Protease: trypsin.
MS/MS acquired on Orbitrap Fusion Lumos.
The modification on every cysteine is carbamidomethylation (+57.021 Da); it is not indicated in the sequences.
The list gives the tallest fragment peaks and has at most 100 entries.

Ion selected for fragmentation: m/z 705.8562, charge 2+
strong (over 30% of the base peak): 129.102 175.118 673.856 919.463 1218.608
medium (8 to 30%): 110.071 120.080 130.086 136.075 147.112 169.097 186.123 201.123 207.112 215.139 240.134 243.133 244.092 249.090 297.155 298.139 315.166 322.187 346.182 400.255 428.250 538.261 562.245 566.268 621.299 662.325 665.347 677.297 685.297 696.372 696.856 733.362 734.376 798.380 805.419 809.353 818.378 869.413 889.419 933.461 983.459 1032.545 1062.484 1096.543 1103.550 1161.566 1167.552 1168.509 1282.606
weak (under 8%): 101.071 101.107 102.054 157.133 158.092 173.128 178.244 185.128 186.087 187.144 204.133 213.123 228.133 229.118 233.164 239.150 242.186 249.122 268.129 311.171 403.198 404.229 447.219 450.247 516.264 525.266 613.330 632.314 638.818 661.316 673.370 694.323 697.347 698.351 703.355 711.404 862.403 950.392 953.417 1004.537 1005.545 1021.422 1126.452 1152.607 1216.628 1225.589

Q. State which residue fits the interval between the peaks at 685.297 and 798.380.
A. The two peaks differ by 113.083; this matches leucine or isoleucine (L/I), residue mass 113.084.

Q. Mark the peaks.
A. 101.107 a1, 102.054 imm. E, 120.080 imm. F, 158.092 y1-NH3, 169.097 b2-NH3, 175.118 y1, 186.123 b2, 297.155 b3-H2O, 298.139 b3-NH3, 315.166 b3, 322.187 y2, 400.255 a4, 428.250 b4, 525.266 b5-NH3, 538.261 y4, 613.330 b6, 621.299 y5-CH4SO, 673.856 parent-CH4SO++, 685.297 y5, 696.856 parent-H2O++, 697.347 parent-NH3++, 798.380 y6, 805.419 y7-CH4SO, 869.413 y7, 919.463 y8-CH4SO, 983.459 y8, 1032.545 y9-CH4SO, 1096.543 y9, 1218.608 y11-CH4SO, 1225.589 y10, 1282.606 y11

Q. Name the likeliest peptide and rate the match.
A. KGEINALM(ox)SEFR
Chance of being right: 99%
Another precursor seems to contribute: M(ox)TVEAEAPDFGAR/2 at m/z 705.32, with 249.090 b2, 450.247 y4, 662.325 y6, 733.362 y7, 862.403 y8, 1062.484 y10